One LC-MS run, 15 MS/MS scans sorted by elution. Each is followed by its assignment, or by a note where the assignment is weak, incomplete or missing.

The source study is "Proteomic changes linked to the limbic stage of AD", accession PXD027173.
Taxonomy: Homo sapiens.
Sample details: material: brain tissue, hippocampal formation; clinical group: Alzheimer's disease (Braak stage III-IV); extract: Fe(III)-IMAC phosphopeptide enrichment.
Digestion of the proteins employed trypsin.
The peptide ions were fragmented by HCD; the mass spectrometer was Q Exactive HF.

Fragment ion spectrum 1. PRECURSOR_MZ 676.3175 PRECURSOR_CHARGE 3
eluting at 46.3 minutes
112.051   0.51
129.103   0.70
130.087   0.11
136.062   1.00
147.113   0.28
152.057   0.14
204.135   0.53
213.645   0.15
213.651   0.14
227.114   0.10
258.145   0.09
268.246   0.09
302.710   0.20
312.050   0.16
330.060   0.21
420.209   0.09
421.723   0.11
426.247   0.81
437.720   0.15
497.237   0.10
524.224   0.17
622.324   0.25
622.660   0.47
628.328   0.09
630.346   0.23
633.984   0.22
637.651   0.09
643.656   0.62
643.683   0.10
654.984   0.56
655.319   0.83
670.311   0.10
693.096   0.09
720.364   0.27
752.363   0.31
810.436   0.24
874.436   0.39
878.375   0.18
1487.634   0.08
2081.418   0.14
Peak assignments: 655.32 (parent-CH4SO^3+ iso1), 426.25 (b4-H3PO4), 129.10 (y1-H2O), 643.66 (parent-H3PO4^3+), 654.98 (parent-CH4SO^3+), 204.14 (y2), 874.44 (y8), 752.36 (y14^2+), 147.11 (y1), 720.36 (y14-CH4SO^2+), 810.44 (y8-CH4SO), 630.35 (y6), 878.38 (b8), 524.22 (b4), 437.72 (y8^2+), 130.09 (y1-NH3), 670.31 (parent-H2O^3+), 227.11 (b2-NH3), 258.15 (y5-H2O^2+), 420.21 (y4)
Best hit: SRLS[Phospho]PAGEM[Oxidation]KPM[Oxidation]PLSEGK, 0.85; S[Phospho]RLSPAGEM[Oxidation]KPM[Oxidation]PLSEGK, 0.05

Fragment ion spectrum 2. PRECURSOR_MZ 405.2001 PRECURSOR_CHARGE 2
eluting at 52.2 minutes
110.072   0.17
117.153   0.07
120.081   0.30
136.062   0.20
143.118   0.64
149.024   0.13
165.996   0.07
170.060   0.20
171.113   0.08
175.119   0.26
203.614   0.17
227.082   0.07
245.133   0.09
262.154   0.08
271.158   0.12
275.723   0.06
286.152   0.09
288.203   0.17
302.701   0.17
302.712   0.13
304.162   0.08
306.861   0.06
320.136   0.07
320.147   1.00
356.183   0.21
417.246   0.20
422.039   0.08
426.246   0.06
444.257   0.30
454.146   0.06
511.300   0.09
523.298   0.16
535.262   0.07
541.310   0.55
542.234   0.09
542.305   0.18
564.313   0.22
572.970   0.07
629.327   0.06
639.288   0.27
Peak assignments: 320.15 (y5^2+), 143.12 (a2), 541.31 (y5-H3PO4), 444.26 (y4-H3PO4), 639.29 (y5), 175.12 (y1), 288.20 (y2), 271.16 (y5-H3PO4^2+), 542.23 (y4), 171.11 (b2)
Best hit: GIPSS[Phospho]LR, 0.50; GIPS[Phospho]SLR, 0.45

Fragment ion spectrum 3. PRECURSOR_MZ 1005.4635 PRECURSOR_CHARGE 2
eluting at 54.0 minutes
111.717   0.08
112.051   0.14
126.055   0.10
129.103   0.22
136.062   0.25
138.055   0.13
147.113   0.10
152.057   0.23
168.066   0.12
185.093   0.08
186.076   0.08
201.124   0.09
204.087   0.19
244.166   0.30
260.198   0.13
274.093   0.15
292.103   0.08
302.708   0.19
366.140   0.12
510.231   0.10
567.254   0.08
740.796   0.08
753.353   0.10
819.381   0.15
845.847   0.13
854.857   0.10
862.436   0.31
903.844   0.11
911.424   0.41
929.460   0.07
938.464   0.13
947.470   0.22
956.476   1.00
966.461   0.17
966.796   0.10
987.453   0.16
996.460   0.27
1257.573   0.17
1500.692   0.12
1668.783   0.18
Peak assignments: 956.48 (parent-H3PO4^2+), 911.42 (y18^2+), 862.44 (y18-H3PO4^2+), 244.17 (y2), 996.46 (parent-H2O^2+), 129.10 (y1-H2O), 1668.78 (b18-H3PO4), 1257.57 (y12), 819.38 (y16^2+), 1500.69 (y15), 147.11 (y1), 753.35 (b8), 510.23 (b5), 201.12 (internal SL), 185.09 (internal PS), 567.25 (b6)
Best hit: STPSHGSVSSLNSTGSLS[Phospho]PK, 0.60; STPSHGSVSSLNSTGS[Phospho]LSPK, 0.10; STPSHGSVSSLNS[Phospho]TGSLSPK, 0.05

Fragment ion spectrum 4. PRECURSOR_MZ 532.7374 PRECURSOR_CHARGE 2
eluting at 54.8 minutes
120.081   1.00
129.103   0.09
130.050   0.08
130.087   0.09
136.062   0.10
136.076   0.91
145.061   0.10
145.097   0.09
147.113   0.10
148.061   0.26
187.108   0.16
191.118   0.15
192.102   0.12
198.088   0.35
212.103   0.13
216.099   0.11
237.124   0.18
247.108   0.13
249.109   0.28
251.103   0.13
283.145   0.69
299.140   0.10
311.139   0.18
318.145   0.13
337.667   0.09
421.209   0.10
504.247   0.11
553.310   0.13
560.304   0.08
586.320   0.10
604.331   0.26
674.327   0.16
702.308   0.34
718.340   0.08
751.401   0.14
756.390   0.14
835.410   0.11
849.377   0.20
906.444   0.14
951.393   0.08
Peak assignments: 120.08 (immonium F), 198.09 (b3-H2O), 702.31 (y6), 604.33 (y6-H3PO4), 849.38 (y7), 751.40 (y7-H3PO4), 216.10 (b3), 145.06 (b2), 147.11 (y1), 299.14 (y5-H2O^2+), 130.09 (y1-NH3), 129.10 (y1-H2O)
Best hit: GSAFSTS[Phospho]ISK, 0.35; GSAFSTSIS[Phospho]K, 0.30; GSAFS[Phospho]TSISK, 0.15; GSAFST[Phospho]SISK, 0.10

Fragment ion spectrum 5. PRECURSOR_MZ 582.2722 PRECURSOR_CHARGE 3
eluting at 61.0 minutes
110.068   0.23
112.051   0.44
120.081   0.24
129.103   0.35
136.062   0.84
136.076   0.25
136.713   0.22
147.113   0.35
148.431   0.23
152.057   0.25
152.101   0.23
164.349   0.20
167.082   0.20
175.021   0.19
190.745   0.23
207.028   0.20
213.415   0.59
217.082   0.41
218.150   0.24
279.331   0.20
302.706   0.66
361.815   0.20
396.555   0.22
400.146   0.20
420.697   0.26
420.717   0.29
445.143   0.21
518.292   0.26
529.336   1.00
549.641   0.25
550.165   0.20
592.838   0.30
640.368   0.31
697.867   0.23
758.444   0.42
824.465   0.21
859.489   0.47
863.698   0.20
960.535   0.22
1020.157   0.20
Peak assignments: 529.34 (y5), 859.49 (y8), 758.44 (y7), 217.08 (b2), 129.10 (y1-H2O), 147.11 (y1), 640.37 (y6-NH3), 218.15 (y2), 960.54 (y9), 400.15 (b4-H3PO4)
Best hit: SES[Phospho]NSSITTTQPTIAK, 0.40; SESNSS[Phospho]ITTTQPTIAK, 0.35; SESNS[Phospho]SITTTQPTIAK, 0.20

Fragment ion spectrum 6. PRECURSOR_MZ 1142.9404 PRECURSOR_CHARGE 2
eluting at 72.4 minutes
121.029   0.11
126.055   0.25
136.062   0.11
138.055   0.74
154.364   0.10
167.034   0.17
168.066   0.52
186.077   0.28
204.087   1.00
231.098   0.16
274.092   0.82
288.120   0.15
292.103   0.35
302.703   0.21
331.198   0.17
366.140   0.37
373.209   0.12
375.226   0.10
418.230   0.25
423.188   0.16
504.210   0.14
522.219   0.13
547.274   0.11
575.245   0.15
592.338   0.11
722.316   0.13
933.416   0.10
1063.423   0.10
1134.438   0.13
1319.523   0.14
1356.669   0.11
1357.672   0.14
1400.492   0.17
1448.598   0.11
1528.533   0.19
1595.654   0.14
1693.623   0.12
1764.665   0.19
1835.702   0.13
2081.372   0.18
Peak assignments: 418.23 (y4), 1528.53 (y14-NH3), 331.20 (y3), 231.10 (b2), 575.25 (b6-H2O), 288.12 (b3), 1319.52 (y13-H3PO4), 504.21 (b5-H2O), 722.32 (b7-H2O), 522.22 (b5), 1134.44 (parent-NH3^2+), 547.27 (y5)
Best hit: TEGYAAFQEDS[Phospho]SGDEAESPSK, 0.45; TEGYAAFQEDSS[Phospho]GDEAESPSK, 0.40

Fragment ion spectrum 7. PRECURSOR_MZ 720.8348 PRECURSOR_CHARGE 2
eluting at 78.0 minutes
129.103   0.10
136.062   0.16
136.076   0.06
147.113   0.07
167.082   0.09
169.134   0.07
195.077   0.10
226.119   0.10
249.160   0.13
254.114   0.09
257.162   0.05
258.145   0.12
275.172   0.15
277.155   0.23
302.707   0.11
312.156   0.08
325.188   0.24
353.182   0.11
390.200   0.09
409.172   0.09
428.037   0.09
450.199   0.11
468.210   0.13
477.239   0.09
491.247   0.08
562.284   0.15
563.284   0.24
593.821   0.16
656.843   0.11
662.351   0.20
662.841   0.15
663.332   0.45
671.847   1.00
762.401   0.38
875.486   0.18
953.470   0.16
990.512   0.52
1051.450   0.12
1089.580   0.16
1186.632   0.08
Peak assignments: 671.85 (parent-H3PO4^2+), 990.51 (y9), 663.33 (y6), 762.40 (y7), 875.49 (y8), 593.82 (y11^2+), 1089.58 (y10), 275.17 (y2), 562.28 (y5), 468.21 (b5-H3PO4), 258.15 (y2-NH3), 353.18 (b4-H3PO4), 129.10 (y1-H2O), 254.11 (b3-H3PO4), 390.20 (y3), 491.25 (y4), 312.16 (internal PVD), 1186.63 (y11), 147.11 (y1), 257.16 (y2-H2O)
Best hit: SS[Phospho]PVDLVTATDQK, 0.85; S[Phospho]SPVDLVTATDQK, 0.15

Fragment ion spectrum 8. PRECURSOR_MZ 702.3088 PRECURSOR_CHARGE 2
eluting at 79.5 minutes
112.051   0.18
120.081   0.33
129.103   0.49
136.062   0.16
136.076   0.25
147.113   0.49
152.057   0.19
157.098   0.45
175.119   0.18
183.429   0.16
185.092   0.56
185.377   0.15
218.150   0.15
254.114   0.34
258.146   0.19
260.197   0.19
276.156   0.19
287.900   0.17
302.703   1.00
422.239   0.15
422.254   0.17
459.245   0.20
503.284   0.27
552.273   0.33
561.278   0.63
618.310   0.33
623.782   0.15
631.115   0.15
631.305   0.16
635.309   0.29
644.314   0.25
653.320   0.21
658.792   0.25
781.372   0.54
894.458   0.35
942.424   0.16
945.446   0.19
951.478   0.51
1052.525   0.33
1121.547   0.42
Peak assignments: 561.28 (y10-H3PO4^2+), 185.09 (b2), 781.37 (y6), 951.48 (y8), 129.10 (y1-H2O), 147.11 (y1), 157.10 (a2), 1121.55 (y10-H3PO4), 894.46 (y7), 254.11 (b3-H3PO4), 618.31 (y5), 1052.53 (y9), 503.28 (y4), 658.79 (y11^2+), 136.08 (immonium Y), 653.32 (parent-H3PO4^2+), 258.15 (y2-H2O), 276.16 (y2)
Best hit: SPS[Phospho]TGLYDNLEK, 0.99

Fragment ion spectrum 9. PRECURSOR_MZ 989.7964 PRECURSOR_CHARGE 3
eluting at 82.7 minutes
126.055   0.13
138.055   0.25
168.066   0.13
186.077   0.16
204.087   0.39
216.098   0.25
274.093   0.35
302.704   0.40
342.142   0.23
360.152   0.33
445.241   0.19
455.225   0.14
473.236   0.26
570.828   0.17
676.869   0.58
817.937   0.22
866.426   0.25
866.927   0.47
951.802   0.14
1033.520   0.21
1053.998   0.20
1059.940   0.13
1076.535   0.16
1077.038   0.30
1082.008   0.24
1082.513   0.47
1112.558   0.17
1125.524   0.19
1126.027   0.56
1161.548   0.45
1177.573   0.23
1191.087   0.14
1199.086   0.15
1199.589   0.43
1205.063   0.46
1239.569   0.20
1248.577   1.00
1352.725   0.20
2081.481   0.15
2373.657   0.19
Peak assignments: 676.87 (y12^2+), 1082.51 (y20^2+ iso1), 866.93 (y15^2+ iso1), 1199.59 (y24-H3PO4^2+ iso1), 360.15 (b4), 1077.04 (y21-H3PO4^2+ iso1), 473.24 (b5), 866.43 (y15^2+), 216.10 (b2), 1082.01 (y20^2+), 342.14 (b4-H2O), 1352.73 (y12), 1239.57 (y24-NH3^2+), 1125.52 (y21^2+), 445.24 (a5), 570.83 (y10^2+), 1076.54 (y21-H3PO4^2+), 1199.09 (y24-H3PO4^2+), 455.23 (b5-H2O)
Best hit: TNSGISSASGGSTEPTT[Phospho]PDSERPAQALLR, 0.75; TNSGISSASGGSTEPT[Phospho]TPDSERPAQALLR, 0.15

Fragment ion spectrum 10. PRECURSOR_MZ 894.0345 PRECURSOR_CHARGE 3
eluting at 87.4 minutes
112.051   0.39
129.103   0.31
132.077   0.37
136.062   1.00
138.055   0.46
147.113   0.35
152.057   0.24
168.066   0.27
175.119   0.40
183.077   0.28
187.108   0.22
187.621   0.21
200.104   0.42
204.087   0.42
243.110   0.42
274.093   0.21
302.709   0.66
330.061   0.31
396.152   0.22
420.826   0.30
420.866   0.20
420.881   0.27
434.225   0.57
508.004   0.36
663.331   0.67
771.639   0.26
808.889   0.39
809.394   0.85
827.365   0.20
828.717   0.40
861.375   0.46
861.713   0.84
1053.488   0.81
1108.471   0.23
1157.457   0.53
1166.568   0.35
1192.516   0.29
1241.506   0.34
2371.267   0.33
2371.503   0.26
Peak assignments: 861.71 (parent-H3PO4^3+ iso1), 1053.49 (y9), 663.33 (y6), 434.23 (y4), 861.38 (parent-H3PO4^3+), 243.11 (b2), 1166.57 (y10), 147.11 (y1), 129.10 (y1-H2O)
Best hit: NQSEEQSEAS[Phospho]SEQLDQFTQSAEK, 0.25; NQSEEQSEASS[Phospho]EQLDQFTQSAEK, 0.25; NQSEEQS[Phospho]EASSEQLDQFTQSAEK, 0.20; NQS[Phospho]EEQSEASSEQLDQFTQSAEK, 0.20

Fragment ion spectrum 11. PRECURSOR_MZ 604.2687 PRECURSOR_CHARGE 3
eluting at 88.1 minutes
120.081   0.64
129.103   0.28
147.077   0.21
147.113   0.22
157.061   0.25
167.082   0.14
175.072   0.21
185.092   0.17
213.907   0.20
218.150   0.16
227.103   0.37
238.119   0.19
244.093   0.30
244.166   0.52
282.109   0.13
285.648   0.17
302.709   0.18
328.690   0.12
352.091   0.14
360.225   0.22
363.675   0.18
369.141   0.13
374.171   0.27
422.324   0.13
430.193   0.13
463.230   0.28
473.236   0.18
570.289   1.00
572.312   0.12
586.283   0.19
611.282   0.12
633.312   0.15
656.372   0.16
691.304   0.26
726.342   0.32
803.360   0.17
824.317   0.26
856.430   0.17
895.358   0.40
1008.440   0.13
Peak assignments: 570.29 (y5), 120.08 (immonium F), 895.36 (y8), 227.10 (internal PE), 726.34 (y7-H3PO4), 244.09 (b3-H2O), 129.10 (y1-H2O), 374.17 (internal PEF), 691.30 (y12^2+), 824.32 (y7), 157.06 (b2-H2O), 147.11 (y1), 147.08 (a2), 175.07 (b2), 363.68 (y7-H3PO4^2+), 473.24 (y4), 803.36 (b8), 285.65 (y5^2+), 185.09 (internal SP), 167.08 (internal SP-H2O), 352.09 (internal SS[Phospho]P), 430.19 (b5), 1008.44 (y9)
Best hit: SSSPAPEFLASS[Phospho]PPDNK, 0.75; SSSPAPEFLAS[Phospho]SPPDNK, 0.20

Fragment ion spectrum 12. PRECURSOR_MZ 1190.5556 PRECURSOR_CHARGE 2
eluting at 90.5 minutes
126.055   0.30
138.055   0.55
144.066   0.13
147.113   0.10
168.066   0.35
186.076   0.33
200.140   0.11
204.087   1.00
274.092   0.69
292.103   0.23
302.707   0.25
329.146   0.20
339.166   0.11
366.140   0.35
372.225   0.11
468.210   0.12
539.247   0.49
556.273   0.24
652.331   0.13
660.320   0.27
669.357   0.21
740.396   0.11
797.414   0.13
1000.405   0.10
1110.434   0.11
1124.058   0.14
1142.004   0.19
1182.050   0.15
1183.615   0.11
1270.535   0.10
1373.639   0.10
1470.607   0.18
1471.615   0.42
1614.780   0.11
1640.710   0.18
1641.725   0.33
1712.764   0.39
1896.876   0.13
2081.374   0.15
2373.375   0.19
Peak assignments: 539.25 (b5-NH3), 1641.73 (y16 iso1), 660.32 (y6), 556.27 (b5), 669.36 (b6), 329.15 (internal QEA), 1640.71 (y16), 1470.61 (y14), 1182.05 (parent-NH3^2+), 652.33 (b6-NH3), 797.41 (b8), 468.21 (b4-NH3), 200.14 (a2), 339.17 (b3-NH3), 1110.43 (y10-NH3), 740.40 (b7), 147.11 (y1)
Best hit: QVQEAIAGISNAAQATS[Phospho]PTDEAK, 0.80; QVQEAIAGISNAAQAT[Phospho]SPTDEAK, 0.10

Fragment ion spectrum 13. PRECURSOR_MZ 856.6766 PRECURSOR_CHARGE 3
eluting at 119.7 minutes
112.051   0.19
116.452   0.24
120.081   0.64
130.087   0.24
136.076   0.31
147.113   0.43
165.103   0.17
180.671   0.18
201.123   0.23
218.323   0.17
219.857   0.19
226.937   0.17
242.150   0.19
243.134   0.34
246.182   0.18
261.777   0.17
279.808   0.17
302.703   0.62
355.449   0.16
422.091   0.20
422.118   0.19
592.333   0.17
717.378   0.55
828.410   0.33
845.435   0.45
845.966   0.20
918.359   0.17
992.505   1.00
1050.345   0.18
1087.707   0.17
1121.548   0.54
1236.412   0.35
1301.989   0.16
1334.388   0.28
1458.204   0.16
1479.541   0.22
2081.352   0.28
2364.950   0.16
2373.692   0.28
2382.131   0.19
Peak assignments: 992.51 (y8), 120.08 (immonium F), 717.38 (y6), 1121.55 (y9), 845.44 (y7), 147.11 (y1), 1236.41 (b12-H3PO4), 243.13 (internal EL), 828.41 (y7-NH3), 1334.39 (b12), 130.09 (y1-NH3), 1050.35 (b10-H3PO4), 246.18 (y2)
Best hit: GGGEDFEDT[Phospho]C[Carbamidomethyl]GELEFQNDEIVK, 0.90

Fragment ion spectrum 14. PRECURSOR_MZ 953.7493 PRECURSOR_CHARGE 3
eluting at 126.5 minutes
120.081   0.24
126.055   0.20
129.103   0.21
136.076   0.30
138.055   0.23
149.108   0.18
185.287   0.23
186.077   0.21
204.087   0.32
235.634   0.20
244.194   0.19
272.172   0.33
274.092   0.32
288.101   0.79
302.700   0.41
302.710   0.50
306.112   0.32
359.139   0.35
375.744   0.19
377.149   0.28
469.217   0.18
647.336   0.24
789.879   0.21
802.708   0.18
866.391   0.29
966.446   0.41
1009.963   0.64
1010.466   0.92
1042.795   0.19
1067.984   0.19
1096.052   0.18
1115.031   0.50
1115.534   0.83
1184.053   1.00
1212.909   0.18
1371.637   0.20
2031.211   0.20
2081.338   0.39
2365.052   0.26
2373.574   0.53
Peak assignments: 1010.47 (y18^2+ iso1), 1115.53 (y20^2+ iso1), 288.10 (b3-H2O), 1009.96 (y18^2+), 1115.03 (y20^2+), 966.45 (y17^2+), 359.14 (b4-H2O), 272.17 (y2), 306.11 (b3), 136.08 (immonium Y), 866.39 (y15^2+), 377.15 (b4), 120.08 (immonium F), 647.34 (y5), 1371.64 (y11)
Best hit: SSMASS[Phospho]PISSISADSFYADIDHHTPR, 0.80; SSMAS[Phospho]SPISSISADSFYADIDHHTPR, 0.05

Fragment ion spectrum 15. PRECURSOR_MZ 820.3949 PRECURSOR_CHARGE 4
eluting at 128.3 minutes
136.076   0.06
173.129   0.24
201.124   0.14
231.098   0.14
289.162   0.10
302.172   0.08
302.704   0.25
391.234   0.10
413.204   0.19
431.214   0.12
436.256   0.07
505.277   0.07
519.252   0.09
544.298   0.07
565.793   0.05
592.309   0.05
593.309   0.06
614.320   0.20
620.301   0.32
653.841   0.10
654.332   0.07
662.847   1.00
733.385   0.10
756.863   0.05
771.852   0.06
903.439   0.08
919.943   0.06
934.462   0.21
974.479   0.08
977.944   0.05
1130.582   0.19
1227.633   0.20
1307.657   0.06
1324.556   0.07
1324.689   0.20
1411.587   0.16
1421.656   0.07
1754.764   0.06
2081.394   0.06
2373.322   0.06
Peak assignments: 662.85 (y12^2+), 620.30 (y5), 173.13 (a2), 934.46 (y8), 614.32 (y11^2+), 1324.69 (y12), 1227.63 (y11), 413.20 (b4-H2O), 1130.58 (y10), 231.10 (internal TE), 201.12 (b2), 431.21 (b4), 289.16 (y2), 391.23 (internal PPPV), 653.84 (y12-H2O^2+), 733.39 (y6), 519.25 (y4), 302.17 (b3), 544.30 (b5), 654.33 (y12-NH3^2+), 505.28 (internal PPPVN), 436.26 (internal PPLQ), 1421.66 (b13-H3PO4), 1307.66 (y12-NH3), 565.79 (y10^2+), 592.31 (internal PPPVNS), 977.94 (b17^2+)
Best hit: SLTEISTDFDRSS[Phospho]PPLQPPPVNSLTTENR, 0.55; SLTEISTDFDRS[Phospho]SPPLQPPPVNSLTTENR, 0.15; SLTEIS[Phospho]TDFDRSSPPLQPPPVNSLTTENR, 0.10; SLTEIST[Phospho]DFDRSSPPLQPPPVNSLTTENR, 0.05